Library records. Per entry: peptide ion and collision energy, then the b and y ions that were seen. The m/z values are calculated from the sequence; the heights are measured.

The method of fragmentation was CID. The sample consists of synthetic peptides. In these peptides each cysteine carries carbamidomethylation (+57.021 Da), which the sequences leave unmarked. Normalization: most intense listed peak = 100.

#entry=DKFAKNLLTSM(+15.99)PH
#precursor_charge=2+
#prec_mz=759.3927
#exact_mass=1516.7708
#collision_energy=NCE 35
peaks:
1) 244.129|4 <b2>
2) 253.130|37 <y2>
3) 351.168|1 <y6^2>
4) 391.198|14 <b3>
5) 400.165|7 <y3>
6) 409.232|1 <b7^2>
7) 462.235|26 <b4>
8) 487.197|22 <y4>
9) 516.298|2 <b9^2>
10) 528.779|4 <y9^2>
11) 564.298|4 <y10^2>
12) 588.245|59 <y5>
13) 590.330|26 <b5>
14) 633.332|8 <b11^2>
15) 637.832|36 <y11^2>
16) 681.858|7 <b12^2>
17) 701.329|100 <y6>
18) 701.879|100 <y12^2>
19) 704.373|11 <b6>
20) 814.413|22 <y7>
21) 817.457|27 <b7>
22) 928.456|56 <y8>
23) 930.541|58 <b8>
24) 1031.588|31 <b9>
25) 1056.551|25 <y9>
26) 1118.620|20 <b10>
27) 1127.588|23 <y10>
28) 1265.656|53 <b11>
29) 1274.656|10 <y11>
30) 1362.709|5 <b12>
31) 1402.751|1 <y12>

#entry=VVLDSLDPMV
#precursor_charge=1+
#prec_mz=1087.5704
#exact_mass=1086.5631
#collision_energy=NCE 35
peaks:
1) 312.228|1 <b3>
2) 346.180|5 <y3>
3) 427.255|5 <b4>
4) 461.206|6 <y4>
5) 514.287|8 <b5>
6) 574.291|1 <y5>
7) 627.371|15 <b6>
8) 661.323|3 <y6>
9) 742.398|100 <b7>
10) 776.349|4 <y7>
11) 839.451|3 <b8>
12) 889.434|10 <y8>
13) 970.491|30 <b9>
14) 988.502|1 <y9>

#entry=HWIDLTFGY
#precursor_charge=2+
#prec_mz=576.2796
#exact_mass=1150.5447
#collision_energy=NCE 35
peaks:
1) 182.081|22 <y1>
2) 239.103|58 <y2>
3) 324.146|2 <b2>
4) 333.174|1 <b5^2>
5) 386.171|56 <y3>
6) 437.230|5 <b3>
7) 457.232|3 <b7^2>
8) 485.743|60 <b8^2>
9) 487.219|38 <y4>
10) 552.257|6 <b4>
11) 600.303|3 <y5>
12) 665.341|41 <b5>
13) 715.330|5 <y6>
14) 766.388|64 <b6>
15) 828.414|1 <y7>
16) 913.457|100 <b7>
17) 970.478|68 <b8>
18) 1014.493|1 <y8>

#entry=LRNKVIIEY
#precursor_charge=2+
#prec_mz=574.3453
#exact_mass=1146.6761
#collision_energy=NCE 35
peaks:
1) 182.081|6 <y1>
2) 270.192|4 <b2>
3) 306.203|2 <b5^2>
4) 311.124|10 <y2>
5) 362.745|14 <b6^2>
6) 384.235|3 <b3>
7) 419.287|29 <b7^2>
8) 424.208|9 <y3>
9) 483.808|74 <b8^2>
10) 512.330|13 <b4>
11) 517.803|2 <y8^2>
12) 537.292|4 <y4>
13) 611.399|31 <b5>
14) 636.360|1 <y5>
15) 724.483|80 <b6>
16) 764.455|1 <y6>
17) 837.567|100 <b7>
18) 878.498|3 <y7>
19) 966.609|6 <b8>
20) 1034.599|1 <y8>

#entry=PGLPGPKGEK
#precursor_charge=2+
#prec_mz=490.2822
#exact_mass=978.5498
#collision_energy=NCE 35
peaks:
1) 147.113|1 <y1>
2) 155.081|17 <b2>
3) 268.166|27 <b3>
4) 276.155|1 <y2>
5) 279.666|1 <y5^2>
6) 308.177|1 <y6^2>
7) 324.197|1 <b7^2>
8) 333.177|3 <y3>
9) 352.708|1 <b8^2>
10) 356.703|8 <y7^2>
11) 365.218|2 <b4>
12) 413.245|7 <y8^2>
13) 417.229|1 <b9^2>
14) 422.240|1 <b5>
15) 441.756|6 <y9^2>
16) 461.272|2 <y4>
17) 519.293|1 <b6>
18) 558.325|3 <y5>
19) 615.346|6 <y6>
20) 647.388|3 <b7>
21) 704.409|1 <b8>
22) 712.399|100 <y7>
23) 825.483|3 <y8>
24) 833.452|7 <b9>
25) 882.504|4 <y9>

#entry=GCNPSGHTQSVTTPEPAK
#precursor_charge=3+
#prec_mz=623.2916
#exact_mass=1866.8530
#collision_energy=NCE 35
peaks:
1) 218.059|8 <b2>
2) 218.150|8 <y2>
3) 271.153|1 <y5^2>
4) 315.203|3 <y3>
5) 321.676|1 <y6^2>
6) 332.102|4 <b3>
7) 372.200|1 <y7^2>
8) 406.161|3 <b8^2>
9) 429.155|2 <b4>
10) 444.245|2 <y4>
11) 465.251|2 <y9^2>
12) 470.191|5 <b9^2>
13) 513.707|3 <b10^2>
14) 516.187|4 <b5>
15) 529.280|5 <y10^2>
16) 541.298|30 <y5>
17) 563.241|16 <b11^2>
18) 573.209|7 <b6>
19) 579.804|6 <y11^2>
20) 613.765|100 <b12^2>
21) 642.346|7 <y6>
22) 648.333|1 <y12^2>
23) 664.288|8 <b13^2>
24) 676.844|3 <y13^2>
25) 710.267|1 <b7>
26) 720.360|4 <y14^2>
27) 743.393|20 <y7>
28) 768.886|40 <y15^2>
29) 777.336|6 <b15^2>
30) 811.315|10 <b8>
31) 825.862|50 <b16^2>
32) 825.908|50 <y16^2>
33) 842.462|8 <y8>
34) 861.381|5 <b17^2>
35) 929.494|6 <y9>
36) 939.374|2 <b9>
37) 1026.406|1 <b10>
38) 1125.474|1 <b11>
39) 1327.570|1 <b13>

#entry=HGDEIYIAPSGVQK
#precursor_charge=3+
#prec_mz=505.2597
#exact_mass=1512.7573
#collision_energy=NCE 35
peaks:
1) 147.113|1 <y1>
2) 195.088|1 <b2>
3) 216.134|1 <y4^2>
4) 275.171|1 <y2>
5) 276.624|2 <b5^2>
6) 308.177|16 <y6^2>
7) 310.115|1 <b3>
8) 343.695|15 <y7^2>
9) 358.156|7 <b6^2>
10) 374.240|2 <y3>
11) 400.237|10 <y8^2>
12) 414.698|46 <b7^2>
13) 431.261|3 <y4>
14) 439.157|3 <b4>
15) 450.217|100 <b8^2>
16) 481.769|5 <y9^2>
17) 518.293|3 <y5>
18) 538.311|1 <y10^2>
19) 542.259|4 <b10^2>
20) 552.241|7 <b5>
21) 615.346|77 <y6>
22) 620.304|3 <b12^2>
23) 660.346|1 <y12^2>
24) 684.333|8 <b13^2>
25) 686.383|23 <y7>
26) 715.305|20 <b6>
27) 799.467|5 <y8>
28) 828.389|14 <b7>
29) 899.426|6 <b8>
30) 962.531|1 <y9>
31) 1140.532|1 <b11>

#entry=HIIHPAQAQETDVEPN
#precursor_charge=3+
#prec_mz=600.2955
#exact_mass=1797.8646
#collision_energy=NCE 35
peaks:
1) 230.114|14 <y2>
2) 251.150|1 <b2>
3) 335.195|1 <b6^2>
4) 359.156|1 <y3>
5) 364.234|1 <b3>
6) 399.224|1 <b7^2>
7) 434.743|1 <b8^2>
8) 458.225|1 <y4>
9) 498.772|1 <b9^2>
10) 501.293|1 <b4>
11) 563.294|1 <b10^2>
12) 573.251|1 <y5>
13) 613.817|1 <b11^2>
14) 669.383|1 <b6>
15) 671.331|1 <b12^2>
16) 674.299|1 <y6>
17) 720.865|6 <b13^2>
18) 774.868|1 <y14^2>
19) 785.386|100 <b14^2>
20) 797.442|1 <b7>
21) 803.342|1 <y7>
22) 833.913|1 <b15^2>
23) 868.479|1 <b8>
24) 931.400|1 <y8>
25) 996.537|1 <b9>
26) 1002.437|1 <y9>
27) 1125.580|1 <b10>
28) 1130.496|1 <y10>

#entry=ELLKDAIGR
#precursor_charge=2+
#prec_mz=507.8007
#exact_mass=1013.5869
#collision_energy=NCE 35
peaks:
1) 175.119|4 <y1>
2) 232.140|13 <y2>
3) 243.134|25 <b2>
4) 300.174|1 <b5^2>
5) 330.195|21 <y6^2>
6) 345.224|11 <y3>
7) 356.218|7 <b3>
8) 386.737|55 <y7^2>
9) 392.234|1 <b7^2>
10) 416.262|50 <y4>
11) 443.279|35 <y8^2>
12) 484.313|3 <b4>
13) 531.289|100 <y5>
14) 599.340|13 <b5>
15) 659.383|58 <y6>
16) 670.377|2 <b6>
17) 772.468|35 <y7>
18) 783.461|4 <b7>
19) 840.483|2 <b8>
20) 885.552|1 <y8>

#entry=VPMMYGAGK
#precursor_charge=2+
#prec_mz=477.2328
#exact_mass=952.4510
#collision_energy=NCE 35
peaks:
1) 147.113|1 <y1>
2) 197.128|4 <b2>
3) 204.134|1 <y2>
4) 248.132|1 <y5^2>
5) 275.171|1 <y3>
6) 328.169|1 <b3>
7) 332.193|1 <y4>
8) 379.172|5 <y7^2>
9) 427.699|100 <y8^2>
10) 459.209|2 <b4>
11) 495.256|5 <y5>
12) 622.273|1 <b5>
13) 626.297|8 <y6>
14) 679.294|1 <b6>
15) 750.331|1 <b7>
16) 757.337|19 <y7>
17) 807.353|1 <b8>
18) 854.390|9 <y8>

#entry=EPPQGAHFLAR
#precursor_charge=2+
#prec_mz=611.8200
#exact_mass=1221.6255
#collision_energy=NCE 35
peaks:
1) 175.119|1 <y1>
2) 227.103|1 <b2>
3) 246.156|3 <y2>
4) 322.187|1 <y5^2>
5) 324.155|1 <b3>
6) 359.169|4 <b7^2>
7) 359.240|4 <y3>
8) 386.217|1 <y7^2>
9) 450.246|1 <y8^2>
10) 452.214|1 <b4>
11) 489.246|2 <b9^2>
12) 498.772|77 <y9^2>
13) 506.309|10 <y4>
14) 509.235|1 <b5>
15) 524.764|1 <b10^2>
16) 547.299|100 <y10^2>
17) 580.273|5 <b6>
18) 643.367|12 <y5>
19) 714.405|4 <y6>
20) 717.331|2 <b7>
21) 771.426|9 <y7>
22) 864.400|1 <b8>
23) 899.485|2 <y8>
24) 977.484|9 <b9>
25) 996.537|12 <y9>
26) 1048.521|2 <b10>
27) 1093.590|1 <y10>